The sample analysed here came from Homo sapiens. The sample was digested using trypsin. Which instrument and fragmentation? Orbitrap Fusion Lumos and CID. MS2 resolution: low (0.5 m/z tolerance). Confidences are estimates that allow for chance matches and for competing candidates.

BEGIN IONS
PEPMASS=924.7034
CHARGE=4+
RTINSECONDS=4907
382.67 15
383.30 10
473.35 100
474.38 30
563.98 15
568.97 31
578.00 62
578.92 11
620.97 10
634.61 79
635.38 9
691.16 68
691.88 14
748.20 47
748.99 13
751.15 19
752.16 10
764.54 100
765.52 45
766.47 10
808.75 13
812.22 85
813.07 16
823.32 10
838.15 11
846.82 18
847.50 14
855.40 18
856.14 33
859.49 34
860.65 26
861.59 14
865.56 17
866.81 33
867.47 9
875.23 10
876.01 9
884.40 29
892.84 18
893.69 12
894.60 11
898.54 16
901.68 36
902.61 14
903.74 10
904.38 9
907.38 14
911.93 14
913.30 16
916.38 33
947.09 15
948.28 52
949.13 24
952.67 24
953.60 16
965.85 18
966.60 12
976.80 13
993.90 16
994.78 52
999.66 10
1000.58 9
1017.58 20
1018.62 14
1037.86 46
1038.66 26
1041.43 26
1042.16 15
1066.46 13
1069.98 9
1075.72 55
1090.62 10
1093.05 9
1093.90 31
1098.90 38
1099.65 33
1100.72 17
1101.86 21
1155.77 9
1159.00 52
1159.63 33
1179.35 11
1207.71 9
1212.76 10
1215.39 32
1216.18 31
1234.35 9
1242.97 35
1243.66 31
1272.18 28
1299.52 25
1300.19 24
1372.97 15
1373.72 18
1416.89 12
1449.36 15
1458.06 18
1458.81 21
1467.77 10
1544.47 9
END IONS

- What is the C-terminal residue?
  Lysine (K).

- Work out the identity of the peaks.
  {"y2 +PK(+229.16)": 473.35, "y5 +PGH": 764.54, "y6 +T": 865.56, "y7 +S": 952.67, "y9 +IF": 1212.76, "y11++ +C(+57.02)Q": 751.15, "y14++ +GED": 901.68, "y16++ +GA": 965.85, "y17++ +G": 993.90, "y18++ +S": 1037.86, "y19++ +Q": 1101.86, "y20++ +N": 1159.00, "y21++ +L": 1215.39, "b7": 859.49, "b9 +AS": 1017.58, "b10++ +H": 578.00, "b11++ +L": 634.61, "b12++ +L": 691.16, "b13++ +N": 748.20, "b14++ +Q": 812.22, "b18++": 948.28, "b19++ +G": 976.80, "b20++ +E": 1041.43, "b21++ +D": 1098.90, "b23++ +C(+57.02)Q": 1242.97, "b24++ +I": 1299.52, "b25++ +F": 1372.97, "y6-H2O": 847.50, "y2 iso1": 474.38, "y5 iso1": 765.52, "y7 iso1": 953.60, "b9 iso1": 1018.62}

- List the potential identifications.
  1. (+229.16)-AGGNQSDASHLLNQSGGAGEDC(+57.02)QIFSTPGHPK(+229.16): 99%

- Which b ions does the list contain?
  b7, b9, b10, b11, b12, b13, b14, b18, b19, b20, b21, b23, b24 and b25.

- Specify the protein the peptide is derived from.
  RNA-binding protein 27 (RBM27, Q9P2N5), residues 755 to 786.